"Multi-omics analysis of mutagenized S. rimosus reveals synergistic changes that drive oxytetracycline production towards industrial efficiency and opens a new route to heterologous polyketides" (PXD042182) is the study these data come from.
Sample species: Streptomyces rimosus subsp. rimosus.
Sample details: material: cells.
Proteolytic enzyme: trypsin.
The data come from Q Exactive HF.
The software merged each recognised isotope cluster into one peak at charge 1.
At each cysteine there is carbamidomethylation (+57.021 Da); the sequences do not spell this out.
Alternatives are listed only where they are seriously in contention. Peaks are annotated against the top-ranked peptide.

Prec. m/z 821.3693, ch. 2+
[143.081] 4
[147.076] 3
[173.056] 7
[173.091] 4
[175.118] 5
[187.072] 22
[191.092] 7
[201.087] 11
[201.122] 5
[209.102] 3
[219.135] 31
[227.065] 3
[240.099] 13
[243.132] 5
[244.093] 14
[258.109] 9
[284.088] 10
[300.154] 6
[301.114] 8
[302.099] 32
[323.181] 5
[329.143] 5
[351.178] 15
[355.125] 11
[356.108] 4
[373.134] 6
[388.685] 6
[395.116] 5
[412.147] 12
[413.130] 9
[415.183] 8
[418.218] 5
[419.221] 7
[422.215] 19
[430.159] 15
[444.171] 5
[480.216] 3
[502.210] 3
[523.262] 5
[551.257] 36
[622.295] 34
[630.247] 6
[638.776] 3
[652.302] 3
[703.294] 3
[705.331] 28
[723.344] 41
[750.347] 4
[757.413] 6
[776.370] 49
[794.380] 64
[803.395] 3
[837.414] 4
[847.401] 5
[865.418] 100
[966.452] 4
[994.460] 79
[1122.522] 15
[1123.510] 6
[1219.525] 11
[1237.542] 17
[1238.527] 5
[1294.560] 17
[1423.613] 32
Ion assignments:
219.135,y2
143.081,b2
351.178,b4
422.215,b5
551.257,b6
622.295,b7
723.344,b8
794.380,b9
865.418,b10
994.460,b11
1122.522,b12
1237.542,b13
1294.560,b14
1423.613,b15
201.122,y2-H2O
705.331,b8-H2O
776.370,b9-H2O
388.685,b9-H2O²⁺
847.401,b10-H2O
1219.525,b13-H2O
638.776,b14-H2O²⁺
323.181,a4
523.262,a6
173.056,int. DG
173.091,int. AT
187.072,int. GE
201.087,int. AE
209.102,int. AH
240.099,int. EQ-H2O
244.093,int. QD
258.109,int. EQ
284.088,int. DGE-H2O
300.154,int. GEL
301.114,int. QDG
302.099,int. DGE
329.143,int. AEQ
355.125,int. EQD-H2O
373.134,int. EQD
415.183,int. DGEL
430.159,int. EQDG
444.171,int. AEQD
Putative peptide: AAAHAEATAAEQDGELS (0.99)
Chemical formula: C66H104N20O29; Monoisotopic mass: 1640.7278 Da; Mass error: -2.3 ppm; Intensity explained: 88%; Bond coverage: 13 of 16; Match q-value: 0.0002; Neutral mass: 1640.724 Da; Residues whose order the peaks leave open: A3-H4, L16-S17